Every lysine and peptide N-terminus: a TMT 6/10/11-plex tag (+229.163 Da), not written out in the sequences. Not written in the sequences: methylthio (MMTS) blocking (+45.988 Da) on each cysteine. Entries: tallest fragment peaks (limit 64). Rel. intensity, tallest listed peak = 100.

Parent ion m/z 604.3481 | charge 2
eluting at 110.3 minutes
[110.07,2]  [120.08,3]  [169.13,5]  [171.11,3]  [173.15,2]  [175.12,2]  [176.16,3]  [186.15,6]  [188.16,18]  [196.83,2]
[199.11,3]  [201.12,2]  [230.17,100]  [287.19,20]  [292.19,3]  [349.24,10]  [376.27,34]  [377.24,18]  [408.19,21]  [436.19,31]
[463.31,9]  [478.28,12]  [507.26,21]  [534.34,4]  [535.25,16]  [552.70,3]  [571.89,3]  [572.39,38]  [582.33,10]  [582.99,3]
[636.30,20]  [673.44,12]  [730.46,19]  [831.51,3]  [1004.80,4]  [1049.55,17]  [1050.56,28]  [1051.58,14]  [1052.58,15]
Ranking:
1. GCVTPVK - 0.98
Calculated mass: 1206.6870 Da
Mass error: -4.5 ppm
Cleavages seen: 5 of 6
Residues whose order the peaks leave open: P5-V6
Peaks accounted for: tag ion 230.17, b1+ 287.19, y1+ 376.27, a2+ 408.19, b2+ 436.19, a3+ 507.26, b3+ 535.25, y3+ 572.39, b4+ 636.30, y4+ 673.44

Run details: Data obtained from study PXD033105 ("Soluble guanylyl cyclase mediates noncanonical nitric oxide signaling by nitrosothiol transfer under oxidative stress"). Organisms in this study: Mus musculus and Rattus norvegicus. The protein sample was treated with trypsin for digestion. Recorded on Q Exactive HF.